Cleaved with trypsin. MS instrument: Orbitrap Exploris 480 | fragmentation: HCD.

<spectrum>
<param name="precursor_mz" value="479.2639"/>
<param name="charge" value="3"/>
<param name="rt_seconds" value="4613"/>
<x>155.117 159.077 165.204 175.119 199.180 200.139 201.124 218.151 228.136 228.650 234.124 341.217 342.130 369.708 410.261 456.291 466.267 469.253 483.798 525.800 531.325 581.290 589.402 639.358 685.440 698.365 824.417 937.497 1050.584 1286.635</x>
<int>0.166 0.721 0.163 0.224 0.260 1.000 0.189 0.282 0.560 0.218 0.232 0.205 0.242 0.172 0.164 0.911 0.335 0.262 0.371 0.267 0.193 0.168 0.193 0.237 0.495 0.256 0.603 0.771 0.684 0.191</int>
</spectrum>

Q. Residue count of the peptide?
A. The peptide is 13 residues long.

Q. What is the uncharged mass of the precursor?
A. Take the m/z, subtract 1.00728, multiply what remains by 3, and you get 1434.770 Da.

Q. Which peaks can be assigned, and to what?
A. 218.151 y2, 466.267 y4, 581.290 y5, 824.417 y7, 937.497 y8, 469.253 y8^2, 1050.584 y9, 525.800 y9^2, 639.358 y11^2, 159.077 b2, 200.139 y2-H2O, 201.124 y2-NH3, 228.136 internal NI, 341.217 internal NIL

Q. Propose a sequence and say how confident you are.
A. SANILLDKDFTAK (confidence 0.99)

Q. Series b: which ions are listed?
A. b2.

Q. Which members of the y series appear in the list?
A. y2, y4, y5, y7, y8, y9 and y11.

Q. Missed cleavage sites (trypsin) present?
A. 1; cleavage was missed after K8.